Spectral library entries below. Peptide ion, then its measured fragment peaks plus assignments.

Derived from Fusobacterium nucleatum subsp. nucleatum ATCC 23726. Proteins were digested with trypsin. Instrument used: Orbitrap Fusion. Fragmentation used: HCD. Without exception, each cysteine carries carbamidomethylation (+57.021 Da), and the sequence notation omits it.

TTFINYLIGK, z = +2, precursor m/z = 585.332
BEGIN PEAKS
(112.075,86)
(120.080,953) imm. F
(120.101,27)
(129.102,163) y1-18
(130.086,824) y1-17
(136.076,77) imm. Y
(136.212,23)
(141.065,40)
(145.067,49)
(147.047,216)
(147.113,116) y1
(157.097,377)
(159.076,89)
(173.432,211)
(173.469,43)
(175.108,1000) a2
(175.143,49)
(185.092,363) b2-18
(186.091,36)
(186.124,112) y2-18
(191.074,37)
(199.182,34) LI-28 internal
(203.103,530) b2
(204.135,642) y2
(204.175,53)
(221.129,255) TF-28 internal
(227.179,40) LI internal
(228.135,127) IN internal
(230.120,42)
(233.166,439) FI-28 internal
(249.125,101) TF internal
(250.119,121) NY-28 internal
(260.138,109)
(261.160,151) FI internal
(277.157,94) YL internal
(278.115,266) NY internal
(279.114,47)
(288.137,87)
(317.220,547) y3
(332.163,447) b3-18
(350.175,73) b3
(363.200,50)
(373.208,31)
(375.206,311) FIN internal
(390.235,35)
(391.202,882) INY internal
(419.195,60)
(430.306,269) y4
(440.318,35)
(459.261,79)
(476.284,76)
(487.272,86)
(488.269,54)
(504.286,292) INYL internal
(505.279,66)
(510.278,129)
(515.265,41)
(521.242,44)
(537.305,36)
(538.274,306) FINY internal
(561.298,32)
(575.292,36)
(593.372,231) y5
(594.368,66)
(606.335,92)
(617.372,55)
(623.358,119)
(634.329,99)
(651.356,156)
(690.381,90) y6-17
(707.419,691) y6
(718.397,45)
(820.503,548) y7
(967.575,453) y8
(1068.643,35)
END PEAKS
Probability correct: 0.99

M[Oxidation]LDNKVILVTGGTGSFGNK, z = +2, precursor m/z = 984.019
BEGIN PEAKS
(171.110,91)
(173.127,112)
(173.426,1000)
(173.465,746)
(175.120,165)
(187.108,84)
(201.122,118)
(204.133,134)
(233.132,138) a2
(243.145,120) y2-18
(244.136,88)
(254.150,265)
(261.124,141) b2
(272.158,146)
(274.110,95)
(291.165,174)
(312.157,118) b3-64
(318.177,178) y3
(327.162,172)
(329.077,88)
(341.181,117)
(364.644,83)
(376.155,197) b3
(412.261,117)
(443.195,117)
(453.215,104)
(465.252,175) y4
(519.274,110)
(603.326,100)
(609.293,170) y6
(618.321,112)
(625.304,166)
(636.340,172)
(653.363,155) b6-64
(694.394,149)
(710.341,140) y7
(717.369,189) b6
(731.443,121)
(750.383,114)
(824.401,258) y9
(925.439,514) y10
(926.465,132)
(1024.498,441) y11
(1025.515,222)
(1076.570,370)
(1077.532,185)
(1137.591,474) y12
(1138.565,142)
(1250.677,390) y13
(1252.589,132)
(1302.703,200)
(1349.759,200) y14
(1350.728,123)
END PEAKS
Probability correct: 0.99